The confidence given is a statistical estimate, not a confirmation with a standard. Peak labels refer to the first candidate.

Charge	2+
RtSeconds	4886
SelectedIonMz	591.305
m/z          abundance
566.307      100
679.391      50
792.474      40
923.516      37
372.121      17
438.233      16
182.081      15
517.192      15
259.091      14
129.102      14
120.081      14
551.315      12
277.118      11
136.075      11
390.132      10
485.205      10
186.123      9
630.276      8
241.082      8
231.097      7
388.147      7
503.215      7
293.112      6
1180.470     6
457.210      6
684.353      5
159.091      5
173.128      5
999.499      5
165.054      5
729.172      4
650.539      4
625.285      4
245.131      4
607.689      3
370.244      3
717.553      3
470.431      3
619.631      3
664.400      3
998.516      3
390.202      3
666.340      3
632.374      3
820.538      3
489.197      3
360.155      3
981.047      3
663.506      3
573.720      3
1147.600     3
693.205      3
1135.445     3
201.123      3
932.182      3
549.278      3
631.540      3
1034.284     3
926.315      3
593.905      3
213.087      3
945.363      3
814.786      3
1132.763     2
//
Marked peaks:
y4 566.31
y5 679.39
y6 792.47
y7 923.52
b2 259.09
b3 390.13
b4 503.22
y4-17 549.28
b2-18 241.08
b3-18 372.12
b4-18 485.21
b8-18 998.52
b8-17 999.50
a2 231.10
int. ML 245.13
imm. F 120.08
Leading candidate: EEMLLPRFF [very strong]
Modifications: none | Share of listed intensity explained: 57% | Bonds covered: 4 of 8 | Source protein: Serine/threonine-protein phosphatase 4 regulatory subunit 1 (PPP4R1, Q8TF05) | Order not shown by the fragments: P6-F9

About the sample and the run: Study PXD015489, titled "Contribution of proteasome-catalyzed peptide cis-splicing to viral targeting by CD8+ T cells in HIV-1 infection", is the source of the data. The biological material was derived from Homo sapiens. Conditions of this sample: strain: C8166; material: T cell line cells; treatment: HIV-1 IIIB infection; extract: HLA class I-bound peptides (W6/32 immunoprecipitation). Digestion: none; peptides measured without protease treatment. Source instrument: Orbitrap Fusion Lumos.